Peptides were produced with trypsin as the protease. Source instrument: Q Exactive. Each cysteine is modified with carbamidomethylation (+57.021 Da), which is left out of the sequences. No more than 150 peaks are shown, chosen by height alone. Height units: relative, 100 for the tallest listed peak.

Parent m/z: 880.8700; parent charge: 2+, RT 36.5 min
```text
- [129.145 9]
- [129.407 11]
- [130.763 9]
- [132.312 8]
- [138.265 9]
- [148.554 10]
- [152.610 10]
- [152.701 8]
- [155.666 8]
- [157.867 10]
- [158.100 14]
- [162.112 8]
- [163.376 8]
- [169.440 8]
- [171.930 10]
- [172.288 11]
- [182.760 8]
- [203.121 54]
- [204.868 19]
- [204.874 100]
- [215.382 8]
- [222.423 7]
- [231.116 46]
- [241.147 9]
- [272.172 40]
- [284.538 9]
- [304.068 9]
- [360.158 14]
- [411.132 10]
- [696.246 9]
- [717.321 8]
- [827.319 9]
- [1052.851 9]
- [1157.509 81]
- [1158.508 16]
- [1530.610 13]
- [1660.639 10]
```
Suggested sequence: MVEDEPNTEEEGEPR
How sure: fairly high, 90%
Calculated monoisotopic mass: 1759.7207 Da
Error: +2.7 ppm
Intensity explained: 41%
Bonds covered: 4 of 14
Observed mass: 1759.725 Da
Annotated peaks: 272.172 -> y2; 1157.509 -> y10; 1530.610 -> y13; 231.116 -> b2; 360.158 -> b3; 203.121 -> a2; 1158.508 -> y10 M+1